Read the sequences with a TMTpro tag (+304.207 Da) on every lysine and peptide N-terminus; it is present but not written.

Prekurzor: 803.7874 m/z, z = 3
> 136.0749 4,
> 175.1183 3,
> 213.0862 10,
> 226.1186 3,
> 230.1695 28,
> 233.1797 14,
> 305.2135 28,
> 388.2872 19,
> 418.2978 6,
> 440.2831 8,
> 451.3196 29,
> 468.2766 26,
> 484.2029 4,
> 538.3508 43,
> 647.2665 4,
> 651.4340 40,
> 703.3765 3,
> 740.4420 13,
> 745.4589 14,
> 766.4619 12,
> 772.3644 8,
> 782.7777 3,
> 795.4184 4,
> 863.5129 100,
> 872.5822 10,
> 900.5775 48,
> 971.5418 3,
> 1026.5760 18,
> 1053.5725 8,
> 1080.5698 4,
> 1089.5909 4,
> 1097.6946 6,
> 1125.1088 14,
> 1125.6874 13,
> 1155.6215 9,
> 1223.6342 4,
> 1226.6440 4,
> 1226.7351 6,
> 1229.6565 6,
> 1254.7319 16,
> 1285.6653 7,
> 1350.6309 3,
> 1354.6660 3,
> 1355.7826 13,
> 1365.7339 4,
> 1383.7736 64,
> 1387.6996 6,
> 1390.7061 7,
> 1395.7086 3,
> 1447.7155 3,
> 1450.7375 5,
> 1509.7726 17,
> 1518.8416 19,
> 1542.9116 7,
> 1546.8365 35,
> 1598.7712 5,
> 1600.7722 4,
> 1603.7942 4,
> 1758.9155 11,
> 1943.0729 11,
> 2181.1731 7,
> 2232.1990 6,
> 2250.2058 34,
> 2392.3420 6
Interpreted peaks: 451.3196: y1 | 538.3508: y2 | 651.4340: y3 | 766.4619: y4 | 863.5129: y5 | 1026.5760: y6 | 1155.6215: y7 | 1509.7726: y10 | 971.5418: y11(2+) | 468.2766: b1 | 900.5775: b2 | 1125.6874: b4 | 1254.7319: b5 | 1383.7736: b6 | 1546.8365: b7 | 1758.9155: b9 | 440.2831: a1 | 872.5822: a2 | 1097.6946: a4 | 1226.7351: a5 | 1355.7826: a6 | 1518.8416: a7 | 213.0862: internal PD | 226.1186: internal PQ | 484.2029: internal PQEE | 647.2665: internal PQEEY | 136.0749: immonium Y | 305.2135: whole tag
Putative IDs:
* YKPQEEYPDLSK - 99%
Modifications: only the fixed ones
Matched intensity: 68%
Backbone bonds with an ion: 10 of 11
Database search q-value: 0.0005
Protein match: Creatine kinase M-type (Ckm, P07310)
Location: 14-25
Species: Mus musculus
Order taken from the database: P3-Q4

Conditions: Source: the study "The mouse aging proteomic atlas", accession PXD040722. Sample source (organism): Mus musculus. Conditions of this sample: strain: C57BL/6J; genotype: wild type; mixed in run: ages 6, 15, 24 and 30 months. Proteolysis: trypsin. Instrument for these spectra: Orbitrap Fusion Lumos.